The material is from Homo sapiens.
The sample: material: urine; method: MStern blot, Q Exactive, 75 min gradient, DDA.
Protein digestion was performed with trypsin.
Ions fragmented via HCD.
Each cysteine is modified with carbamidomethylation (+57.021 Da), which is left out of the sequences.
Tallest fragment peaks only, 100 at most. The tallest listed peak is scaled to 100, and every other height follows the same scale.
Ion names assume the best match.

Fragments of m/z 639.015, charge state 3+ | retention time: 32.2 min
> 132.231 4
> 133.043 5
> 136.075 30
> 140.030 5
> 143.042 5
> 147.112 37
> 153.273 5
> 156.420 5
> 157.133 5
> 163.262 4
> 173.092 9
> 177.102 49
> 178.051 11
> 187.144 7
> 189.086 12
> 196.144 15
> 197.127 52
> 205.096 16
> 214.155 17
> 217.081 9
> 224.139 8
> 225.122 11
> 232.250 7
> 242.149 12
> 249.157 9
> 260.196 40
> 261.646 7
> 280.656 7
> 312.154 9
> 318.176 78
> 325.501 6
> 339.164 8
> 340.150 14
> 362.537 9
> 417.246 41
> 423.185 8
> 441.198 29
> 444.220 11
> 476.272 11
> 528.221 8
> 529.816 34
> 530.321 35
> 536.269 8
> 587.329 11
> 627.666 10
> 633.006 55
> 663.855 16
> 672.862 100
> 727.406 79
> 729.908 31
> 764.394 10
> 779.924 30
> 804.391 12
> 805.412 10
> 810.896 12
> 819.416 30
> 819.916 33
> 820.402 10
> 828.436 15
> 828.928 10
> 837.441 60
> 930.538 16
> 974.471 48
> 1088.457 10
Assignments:
147.112: y1+
189.086: int(DT-CO)
214.155: a2+
217.081: int(DT)
224.139: b2-H2O+
225.122: b2-NH3+
242.149: b2+
260.196: y2+
339.164: b3-H2O+
340.150: b3-NH3+
441.198: b4-NH3+
476.272: y4+
529.816: y9++
530.321: y9++ iso1
587.329: y10++
633.006: p-H2O+++
663.855: y12-H2O++
672.862: y12++
779.924: y14++
819.416: b15-H2O++
819.916: b15-NH3++
828.928: y15-NH3++
837.441: y15++
930.538: y8+
Candidate peptides:
* QLDTLGNDKGRLQSELK	near certain
Modified residues: none | Monoisotopic mass: 1914.0171 Da | Explained intensity: 48% | Backbone bonds with an ion: 9 of 16 | Protein: Keratin, type II cytoskeletal 4 (KRT4, P19013)